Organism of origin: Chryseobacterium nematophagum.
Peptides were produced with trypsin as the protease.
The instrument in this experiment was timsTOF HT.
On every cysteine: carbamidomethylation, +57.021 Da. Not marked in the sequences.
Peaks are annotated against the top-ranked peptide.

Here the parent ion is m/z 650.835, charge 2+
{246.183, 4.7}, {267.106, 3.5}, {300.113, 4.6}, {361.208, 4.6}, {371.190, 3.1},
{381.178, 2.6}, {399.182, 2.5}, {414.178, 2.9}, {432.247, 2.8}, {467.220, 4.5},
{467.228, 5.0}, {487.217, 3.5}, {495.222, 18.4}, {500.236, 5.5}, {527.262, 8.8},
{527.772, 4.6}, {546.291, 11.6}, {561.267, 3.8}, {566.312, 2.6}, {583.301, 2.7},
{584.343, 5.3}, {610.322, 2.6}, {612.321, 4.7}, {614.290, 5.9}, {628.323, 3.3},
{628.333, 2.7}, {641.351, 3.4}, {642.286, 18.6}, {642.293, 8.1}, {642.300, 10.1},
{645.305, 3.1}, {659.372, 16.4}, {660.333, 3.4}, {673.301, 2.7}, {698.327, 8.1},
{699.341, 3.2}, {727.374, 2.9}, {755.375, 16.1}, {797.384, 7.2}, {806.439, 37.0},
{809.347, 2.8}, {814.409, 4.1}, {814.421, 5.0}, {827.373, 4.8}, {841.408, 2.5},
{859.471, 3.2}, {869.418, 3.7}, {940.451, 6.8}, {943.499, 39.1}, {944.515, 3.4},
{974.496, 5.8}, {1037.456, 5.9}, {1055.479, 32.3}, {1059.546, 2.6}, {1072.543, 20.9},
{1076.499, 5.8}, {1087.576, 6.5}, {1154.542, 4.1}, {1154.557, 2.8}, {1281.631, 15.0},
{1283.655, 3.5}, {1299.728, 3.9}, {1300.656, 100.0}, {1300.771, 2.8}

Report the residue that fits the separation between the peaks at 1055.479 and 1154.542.
Gap of 99.063 observed, consistent with residue mass 99.068 for valine (V).

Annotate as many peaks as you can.
246.183 (y2), 361.208 (y3), 414.178 (internal EHF), 432.247 (y4), 467.228 (a4), 495.222 (b4), 527.262 (internal LEHF), 527.772 (y9-H2O++), 546.291 (y5), 614.290 (a5), 641.351 (y6-H2O), 642.286 (b5), 659.372 (y6), 727.374 (a6), 755.375 (b6), 806.439 (y7), 869.418 (b7), 940.451 (b8), 943.499 (y8), 1037.456 (b9-H2O), 1055.479 (b9), 1072.543 (y9), 1154.542 (b10), 1300.656 (p)

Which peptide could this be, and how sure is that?
DLEHFLNADVK (high, 99%)

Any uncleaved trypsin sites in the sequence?
None present.